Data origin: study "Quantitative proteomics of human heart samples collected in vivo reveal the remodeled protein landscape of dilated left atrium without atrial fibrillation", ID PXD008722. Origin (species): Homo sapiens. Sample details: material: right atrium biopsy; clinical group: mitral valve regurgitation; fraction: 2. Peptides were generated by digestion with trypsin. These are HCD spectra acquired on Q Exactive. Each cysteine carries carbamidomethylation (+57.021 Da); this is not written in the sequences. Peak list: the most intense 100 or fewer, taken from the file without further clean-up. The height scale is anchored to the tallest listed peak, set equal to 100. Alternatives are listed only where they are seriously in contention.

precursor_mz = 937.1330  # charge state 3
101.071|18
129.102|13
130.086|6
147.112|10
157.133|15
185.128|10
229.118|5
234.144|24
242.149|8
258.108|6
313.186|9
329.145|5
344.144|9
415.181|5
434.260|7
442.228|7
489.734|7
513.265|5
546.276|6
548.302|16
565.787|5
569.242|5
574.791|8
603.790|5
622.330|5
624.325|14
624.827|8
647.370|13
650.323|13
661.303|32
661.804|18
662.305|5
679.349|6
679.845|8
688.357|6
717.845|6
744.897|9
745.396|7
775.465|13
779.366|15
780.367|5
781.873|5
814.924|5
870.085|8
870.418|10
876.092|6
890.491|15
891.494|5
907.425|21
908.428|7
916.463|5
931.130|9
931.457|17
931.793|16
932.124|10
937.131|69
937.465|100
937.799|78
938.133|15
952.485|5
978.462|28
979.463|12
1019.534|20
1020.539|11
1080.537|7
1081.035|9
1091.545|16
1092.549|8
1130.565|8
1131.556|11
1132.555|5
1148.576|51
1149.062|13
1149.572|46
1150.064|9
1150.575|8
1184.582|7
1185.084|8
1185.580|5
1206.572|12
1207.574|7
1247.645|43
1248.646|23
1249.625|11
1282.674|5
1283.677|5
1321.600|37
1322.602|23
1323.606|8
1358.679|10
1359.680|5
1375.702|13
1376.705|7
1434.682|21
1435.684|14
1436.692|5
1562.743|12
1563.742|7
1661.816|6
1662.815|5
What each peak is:
* 147.11 = y1
* 234.14 = y2
* 434.26 = y4
* 548.30 = y5
* 647.37 = y6
* 775.47 = y7
* 890.49 = y8
* 1019.53 = y9
* 1148.58 = y10
* 574.79 = y10^2
* 1247.65 = y11
* 624.33 = y11^2
* 1375.70 = y12
* 688.36 = y12^2
* 744.90 = y13^2
* 916.46 = y16^2
* 1080.54 = y19^2
* 1149.06 = y20^2
* 1184.58 = y21^2
* 185.13 = b2
* 313.19 = b3
* 442.23 = b4
* 513.27 = b5
* 650.32 = b6
* 779.37 = b7
* 907.43 = b8
* 978.46 = b9
* 489.73 = b9^2
* 1091.55 = b10
* 546.28 = b10^2
* 1206.57 = b11
* 603.79 = b11^2
* 1321.60 = b12
* 661.30 = b12^2
* 1434.68 = b13
* 717.85 = b13^2
* 1562.74 = b14
* 781.87 = b14^2
* 1661.82 = b15
* 129.10 = y1-18
* 130.09 = y1-17
* 1130.57 = y10-18
* 565.79 = y10-18^2
* 1358.68 = y12-17
* 679.35 = y12-18^2
* 679.85 = y12-17^2
* 157.13 = a2
* 622.33 = a6
* 931.13 = parent-18^3
* 931.46 = parent-17^3
* 937.13 = parent^3
* 229.12 = int LD
* 242.15 = int LQ
* 258.11 = int QE
* 329.15 = int QEA
* 344.14 = int LDD
* 415.18 = int ALDD
* 101.07 = imm Q
* 624.83 = y11^2 isotope
* 661.80 = b12^2 isotope
* 662.31 = b12^2 2nd isotope
* 745.40 = y13^2 isotope
* 780.37 = b7 isotope
* 891.49 = y8 isotope
* 908.43 = b8 isotope
* 931.79 = parent-17^3 isotope
* 932.12 = parent-17^3 2nd isotope
* 937.47 = parent^3 isotope
* 937.80 = parent^3 2nd isotope
* 938.13 = parent^3 3rd isotope
* 979.46 = b9 isotope
* 1020.54 = y9 isotope
* 1081.04 = y19^2 isotope
* 1092.55 = b10 isotope
* 1149.57 = y10 isotope
* 1150.58 = y10 2nd isotope
* 1185.08 = y21^2 isotope
* 1185.58 = y21^2 2nd isotope
* 1207.57 = b11 isotope
* 1248.65 = y11 isotope
* 1322.60 = b12 isotope
* 1323.61 = b12 2nd isotope
* 1359.68 = y12-17 isotope
* 1376.71 = y12 isotope
* 1435.68 = b13 isotope
* 1436.69 = b13 2nd isotope
* 1563.74 = b14 isotope
* 1662.82 = b15 isotope
Peptide matches:
#1 ALQEAHQ[+0.9840]QALDDLQVEEDKVNSLSK (very strong)
Molecular formula: C118H193N33O46
Monoisotopic mass: 2808.3777 Da
Share of listed intensity explained: 94%
Cleavages seen: 22 of 24
Organism: Homo sapiens
Neutral mass: 2808.377 Da
Residues whose order the peaks leave open: A1-L2, S22-L23